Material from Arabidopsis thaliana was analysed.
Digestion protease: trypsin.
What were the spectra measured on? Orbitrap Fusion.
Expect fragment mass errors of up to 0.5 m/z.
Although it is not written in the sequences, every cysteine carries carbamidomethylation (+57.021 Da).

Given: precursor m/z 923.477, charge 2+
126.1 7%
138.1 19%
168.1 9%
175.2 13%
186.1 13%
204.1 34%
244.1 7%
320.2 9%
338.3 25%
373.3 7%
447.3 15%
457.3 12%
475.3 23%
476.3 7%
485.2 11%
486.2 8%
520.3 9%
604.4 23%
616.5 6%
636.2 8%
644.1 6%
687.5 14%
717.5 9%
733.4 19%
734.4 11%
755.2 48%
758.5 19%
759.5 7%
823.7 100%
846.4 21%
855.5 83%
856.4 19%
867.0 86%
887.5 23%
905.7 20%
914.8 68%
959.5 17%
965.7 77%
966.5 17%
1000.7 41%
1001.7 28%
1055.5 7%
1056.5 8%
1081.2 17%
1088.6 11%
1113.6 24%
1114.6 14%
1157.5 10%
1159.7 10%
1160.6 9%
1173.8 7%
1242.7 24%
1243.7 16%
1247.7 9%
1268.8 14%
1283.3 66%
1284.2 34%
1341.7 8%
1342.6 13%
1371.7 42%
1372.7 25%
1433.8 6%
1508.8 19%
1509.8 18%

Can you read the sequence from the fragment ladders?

The precursor has m/z 923.477 and charge 2+, which gives a neutral mass of 1844.939 Da.

y ions, from the C-terminus, starting at water plus a proton (19.018):
y1 175.2: +156.2 = R
y3 373.3: +198.1 = a gap that may be P + T, or V + V (this step gives no order)
y5 616.5: +243.2 = a gap that may be D + K/Q, or E + N, or G + W, or R + S (this step gives no order)
y6 687.5: +71.0 = A
y7 758.5: +71.0 = A
y8 887.5: +129.0 = E
y9 1000.7: +113.2 = L/I
y10 1113.6: +112.9 = L/I
y11 1242.7: +129.1 = E
y12 1371.7: +129.0 = E
y13 1508.8: +137.1 = H
Delta (MH+ - last y): 337.1 = a gap of unknown composition

Series: b; read from: N-terminus; start: a proton (1.007):
b 338.3: +337.3 = a gap of unknown composition
b 475.3: +137.0 = H
b 604.4: +129.1 = E
b 733.4: +129.0 = E
b 846.4: +113.0 = L/I
b 959.5: +113.1 = L/I
b 1088.6: +129.1 = E
b 1159.7: +71.1 = A

Sequence with mass gaps: <gap 337.3>HEELLEAA<gap 243.2><gap 198.1>R. L = Leu or Ile.

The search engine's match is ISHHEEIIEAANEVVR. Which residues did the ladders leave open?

337.3 = ISH (calculated 337.175)
243.2 = NE (calculated 243.086)
198.1 = VV (calculated 198.137)
Its calculated mass is 1844.938 Da, and the precursor gives 1844.939.

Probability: 99%
Assigned peaks:
- y1, 175.2
- b3-H2O, 320.2
- b3, 338.3
- y3, 373.3
- a4, 447.3
- b4-H2O, 457.3
- b4, 475.3
- b4 isotope, 476.3
- y4-NH3, 485.2
- b5, 604.4
- y5, 616.5
- y6, 687.5
- b6, 733.4
- b6 isotope, 734.4
- y13²⁺, 755.2
- y7, 758.5
- y7 isotope, 759.5
- y14²⁺, 823.7
- b7, 846.4
- y15²⁺, 867.0
- y8, 887.5
- p-H2O²⁺, 914.8
- b8, 959.5
- y9, 1000.7
- y9 isotope, 1001.7
- b9, 1088.6
- y10, 1113.6
- y10 isotope, 1114.6
- b10, 1159.7
- y11, 1242.7
- y11 isotope, 1243.7
- y12, 1371.7
- y12 isotope, 1372.7
- y13, 1508.8
- y13 isotope, 1509.8